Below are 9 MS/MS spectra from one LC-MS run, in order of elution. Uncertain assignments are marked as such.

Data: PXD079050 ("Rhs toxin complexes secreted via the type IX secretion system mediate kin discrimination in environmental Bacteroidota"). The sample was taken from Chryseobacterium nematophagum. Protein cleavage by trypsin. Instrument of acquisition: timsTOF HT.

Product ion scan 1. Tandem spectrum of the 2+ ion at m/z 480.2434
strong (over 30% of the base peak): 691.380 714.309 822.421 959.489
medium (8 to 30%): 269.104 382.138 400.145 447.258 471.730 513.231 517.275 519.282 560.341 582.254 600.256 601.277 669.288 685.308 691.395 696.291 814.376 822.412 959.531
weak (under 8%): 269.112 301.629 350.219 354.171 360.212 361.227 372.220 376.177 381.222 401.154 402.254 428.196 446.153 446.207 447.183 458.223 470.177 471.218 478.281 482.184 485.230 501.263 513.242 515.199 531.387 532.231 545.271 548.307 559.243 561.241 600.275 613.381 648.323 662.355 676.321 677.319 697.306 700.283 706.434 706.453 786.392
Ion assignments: y4 at 447.26, y5 +I at 560.34, y6 +M at 691.38, y7 +M at 822.42, b2 +HM at 269.10, b3 +M at 400.15, b4 +I at 513.23, b5 +S at 600.26, b6 +N at 714.31, b3-H2O at 382.14, b5-H2O at 582.25, b6-H2O at 696.29, precursor-NH3^2 at 471.73, int MISN at 446.21
Sequence: HMMISNVK
Confidence: 99%

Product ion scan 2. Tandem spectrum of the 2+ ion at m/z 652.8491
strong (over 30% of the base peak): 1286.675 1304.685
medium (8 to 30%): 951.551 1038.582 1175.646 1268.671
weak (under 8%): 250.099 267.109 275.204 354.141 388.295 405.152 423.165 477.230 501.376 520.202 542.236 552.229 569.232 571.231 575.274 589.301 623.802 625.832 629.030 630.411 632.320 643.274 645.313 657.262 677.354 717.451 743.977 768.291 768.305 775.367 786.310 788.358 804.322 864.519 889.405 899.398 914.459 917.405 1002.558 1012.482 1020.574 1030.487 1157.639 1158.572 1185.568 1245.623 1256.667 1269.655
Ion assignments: y2 +KK at 275.20, y3 +L at 388.30, y4 +I at 501.38, y5 +E at 630.41, y6 +S at 717.45, y7 +F at 864.52, y8 +S at 951.55, y9 +S at 1038.58, y10 +H at 1175.65, b2 +EH at 267.11, b3 +S at 354.14, b7 at 804.32, b8 +I at 917.41, b9 +L at 1030.49, b10 +K at 1158.57, y9-H2O at 1020.57, y10-H2O at 1157.64, b4-H2O at 423.17, b6-H2O at 657.26, b7-H2O at 786.31, b8-H2O at 899.40, b9-H2O at 1012.48, a8 at 889.41, precursor at 1304.69
Sequence: EHSSFSEILKK
Confidence: 99%

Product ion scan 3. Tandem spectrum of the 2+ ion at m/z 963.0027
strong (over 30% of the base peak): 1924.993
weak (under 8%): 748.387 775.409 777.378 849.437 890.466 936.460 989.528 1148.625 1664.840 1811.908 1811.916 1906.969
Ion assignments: y7 at 748.39, y8 +T at 849.44, y9 +S at 936.46, y11 +LV at 1148.63, y15^2 at 775.41, y17 +FD at 1811.91, b7 at 777.38, b8 +L at 890.47, b9 +V at 989.53, b16 at 1664.84, precursor at 1924.99
Sequence: IFDESGKLVSTSTLEGNK
Confidence: 90%

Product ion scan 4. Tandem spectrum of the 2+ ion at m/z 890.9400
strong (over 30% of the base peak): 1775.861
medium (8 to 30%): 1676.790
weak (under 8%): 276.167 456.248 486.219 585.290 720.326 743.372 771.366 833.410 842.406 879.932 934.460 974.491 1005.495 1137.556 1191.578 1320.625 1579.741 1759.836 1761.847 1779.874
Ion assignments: y10 at 974.49, y11 +Y at 1137.56, y13-NH3 at 1320.63
Sequence: LGDGTSIYSADGTLASPR
Confidence: 60%

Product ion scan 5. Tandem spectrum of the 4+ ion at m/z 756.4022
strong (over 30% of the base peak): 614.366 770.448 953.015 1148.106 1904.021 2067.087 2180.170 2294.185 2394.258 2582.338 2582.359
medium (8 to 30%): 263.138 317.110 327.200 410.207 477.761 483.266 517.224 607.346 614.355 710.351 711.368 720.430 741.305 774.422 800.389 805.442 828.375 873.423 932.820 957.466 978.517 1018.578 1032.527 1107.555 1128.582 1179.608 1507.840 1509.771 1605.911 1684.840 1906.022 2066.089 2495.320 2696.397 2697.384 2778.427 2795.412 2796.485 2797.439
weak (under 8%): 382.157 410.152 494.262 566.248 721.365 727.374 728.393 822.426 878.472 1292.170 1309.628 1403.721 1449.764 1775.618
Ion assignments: y7 at 805.44, y17 at 1904.02, y18 +Y at 2067.09, y19 +I at 2180.17, y20^2 +D at 1148.11, y21 +V at 2394.26, y22 +T at 2495.32, y23 +S at 2582.34, y24 +N at 2696.40, y25 +V at 2795.41, b3 +NIV at 327.20, b7 at 728.39, y5-NH3 at 614.36, y25-NH3 at 2778.43, b7-NH3 at 711.37, y24 13C at 2697.38
Sequence: NIVNSTVDIYPSQVKDVMTISSKENLK
Confidence: 90%

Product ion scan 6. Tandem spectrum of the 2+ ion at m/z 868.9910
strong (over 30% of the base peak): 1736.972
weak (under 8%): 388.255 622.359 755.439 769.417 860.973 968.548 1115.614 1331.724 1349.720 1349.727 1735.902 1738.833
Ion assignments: y3 +IQK at 388.26, y5 +YA at 622.36, y6 +F at 769.42, b7 at 755.44, b9 +NV at 968.55, b10 +F at 1115.61, b12 +YA at 1349.72, b12-H2O at 1331.72, precursor at 1736.97
Sequence: LRVSAIDNVFYAIQK
Confidence: 90%

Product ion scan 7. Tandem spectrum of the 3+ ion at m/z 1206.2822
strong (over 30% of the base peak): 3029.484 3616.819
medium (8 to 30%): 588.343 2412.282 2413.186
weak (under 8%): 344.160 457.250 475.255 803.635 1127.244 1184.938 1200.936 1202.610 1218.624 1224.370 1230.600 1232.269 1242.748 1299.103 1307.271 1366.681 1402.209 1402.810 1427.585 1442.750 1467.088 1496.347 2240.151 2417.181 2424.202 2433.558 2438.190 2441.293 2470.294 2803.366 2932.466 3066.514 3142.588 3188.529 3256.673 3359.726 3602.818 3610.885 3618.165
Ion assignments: y25^2 at 1366.68, y26 +A at 2803.37, y26^2 at 1402.21, y27 +E at 2932.47, y28 +P at 3029.48, y29 +I at 3142.59, b4 at 475.26, b5 +I at 588.34, b3-H2O at 344.16, b4-H2O at 457.25, precursor-CH4SO^3 at 1184.94, precursor at 3616.82
Sequence: M[+15.9949]ITIIPEAPENVAAFNATGDVTKEDFENLVVPR
Confidence: 60%

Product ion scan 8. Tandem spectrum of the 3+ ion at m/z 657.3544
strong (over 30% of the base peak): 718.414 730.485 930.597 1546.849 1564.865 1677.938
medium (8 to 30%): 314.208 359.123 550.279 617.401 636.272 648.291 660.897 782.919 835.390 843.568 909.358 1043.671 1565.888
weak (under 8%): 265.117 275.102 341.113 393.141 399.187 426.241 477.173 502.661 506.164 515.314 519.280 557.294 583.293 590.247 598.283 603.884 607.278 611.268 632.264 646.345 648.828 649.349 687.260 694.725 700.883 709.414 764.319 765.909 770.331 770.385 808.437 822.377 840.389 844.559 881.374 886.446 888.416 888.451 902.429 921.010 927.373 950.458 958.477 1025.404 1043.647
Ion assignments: y6 at 617.40, y7 +L at 730.49, y8 +L at 843.57, y9 +S at 930.60, y10 +L at 1043.67, y11^2 +Y at 603.88, y12^2 +N at 660.90, y13^2 +D at 718.41, y14 +E at 1564.87, y14^2 at 782.92, y15 +I at 1677.94, y16^2 +Y at 921.01, b6 at 764.32, b7 +Y at 927.37, y13-H2O^2 at 709.41, y14-H2O at 1546.85, b2-H2O at 275.10, b5-H2O at 632.26, b7-H2O at 909.36, a2 at 265.12, int LSL at 314.21, int EDN at 359.12, int DNY at 393.14
Sequence: EYIEDNYLSLLSAALKK
Confidence: 99%

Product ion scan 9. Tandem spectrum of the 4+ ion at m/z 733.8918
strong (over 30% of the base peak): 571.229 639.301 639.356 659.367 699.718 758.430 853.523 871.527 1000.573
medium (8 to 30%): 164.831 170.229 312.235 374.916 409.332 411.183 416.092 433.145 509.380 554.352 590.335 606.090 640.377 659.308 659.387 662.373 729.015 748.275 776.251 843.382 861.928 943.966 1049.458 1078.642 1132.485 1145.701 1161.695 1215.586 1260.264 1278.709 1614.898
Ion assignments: y5 at 659.37, y6 +V at 758.43, y7 +L at 871.53, y8 +E at 1000.57, b5 at 590.34, y7-H2O at 853.52
Sequence: IVVFMNKVDMVDDAELLELVELELR
Confidence: 60%